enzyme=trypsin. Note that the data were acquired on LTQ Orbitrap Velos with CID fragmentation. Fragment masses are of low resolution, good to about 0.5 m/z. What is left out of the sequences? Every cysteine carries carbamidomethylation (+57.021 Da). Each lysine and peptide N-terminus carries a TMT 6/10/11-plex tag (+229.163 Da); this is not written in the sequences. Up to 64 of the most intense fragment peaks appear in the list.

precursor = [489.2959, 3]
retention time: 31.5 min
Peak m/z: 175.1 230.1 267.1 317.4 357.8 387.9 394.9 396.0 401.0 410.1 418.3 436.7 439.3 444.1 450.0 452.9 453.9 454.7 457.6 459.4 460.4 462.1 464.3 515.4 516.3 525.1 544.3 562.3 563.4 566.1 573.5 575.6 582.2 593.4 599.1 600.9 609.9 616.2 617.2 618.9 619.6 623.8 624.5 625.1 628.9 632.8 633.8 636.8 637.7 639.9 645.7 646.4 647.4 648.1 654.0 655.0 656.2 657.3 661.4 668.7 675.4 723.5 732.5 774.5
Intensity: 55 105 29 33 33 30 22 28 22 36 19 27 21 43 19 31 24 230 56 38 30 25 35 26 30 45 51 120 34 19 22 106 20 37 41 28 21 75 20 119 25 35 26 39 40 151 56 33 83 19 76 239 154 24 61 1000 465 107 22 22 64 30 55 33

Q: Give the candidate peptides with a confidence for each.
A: STGSLGTTKR (prob. 99%)

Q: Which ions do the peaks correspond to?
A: {"y1": 175.1, "b2": 418.3, "b4": 562.3, "b4 isotope": 563.4, "y9(2+)": 575.6, "b9-18(2+) or b9-17(2+)": 637.7, "b9(2+)": 646.4, "b5": 675.4, "b6": 732.5}

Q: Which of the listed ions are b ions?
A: b2, b4, b5, b6 and b9.

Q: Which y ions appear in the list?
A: y1 and y9.

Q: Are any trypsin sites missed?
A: Cleavage was missed after K9, for a total of 1.